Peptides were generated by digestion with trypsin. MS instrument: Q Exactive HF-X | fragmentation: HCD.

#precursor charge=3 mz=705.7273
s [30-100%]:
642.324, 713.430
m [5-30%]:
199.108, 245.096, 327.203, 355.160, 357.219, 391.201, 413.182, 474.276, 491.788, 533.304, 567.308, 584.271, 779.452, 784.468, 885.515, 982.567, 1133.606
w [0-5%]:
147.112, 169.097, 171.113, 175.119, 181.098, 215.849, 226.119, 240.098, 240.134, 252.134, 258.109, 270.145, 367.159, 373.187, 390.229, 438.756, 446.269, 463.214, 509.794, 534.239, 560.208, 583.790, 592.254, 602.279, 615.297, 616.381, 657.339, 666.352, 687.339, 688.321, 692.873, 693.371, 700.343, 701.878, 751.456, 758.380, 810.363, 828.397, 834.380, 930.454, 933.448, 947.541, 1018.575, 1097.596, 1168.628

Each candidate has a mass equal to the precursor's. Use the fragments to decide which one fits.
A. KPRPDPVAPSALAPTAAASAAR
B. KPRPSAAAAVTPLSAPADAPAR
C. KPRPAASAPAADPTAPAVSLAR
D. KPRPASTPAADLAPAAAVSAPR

The peptide is KPRPAASAPAADPTAPAVSLAR (C). Matched b and y ions per candidate: 1 for A, 3 for B, 22 for C and 1 for D.

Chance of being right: 0.99
What each peak is: 169.097 PA internal, 171.113 AV internal, 175.119 y(1), 181.098 PT-H2O internal, 199.108 PT internal, 240.134 PAA internal, 252.134 PTA-H2O internal, 258.109 AAD internal, 270.145 PTA internal, 355.160 PAAD internal, 357.219 y(7)++, 390.229 b(8)++, 438.756 b(9)++, 446.269 y(4), 474.276 b(10)++, 491.788 y(10)++, 509.794 b(11)++, 567.308 b(12)++, 616.381 y(6), 666.352 b(14)++, 692.873 b(15)-H2O++, 693.371 b(15)-H2O++ isotope, 701.878 b(15)++, 713.430 y(7), 751.456 a(8), 779.452 b(8), 784.468 y(8), 885.515 y(9), 947.541 b(10), 982.567 y(10), 1018.575 b(11), 1097.596 y(11), 1133.606 b(12), 1168.628 y(12)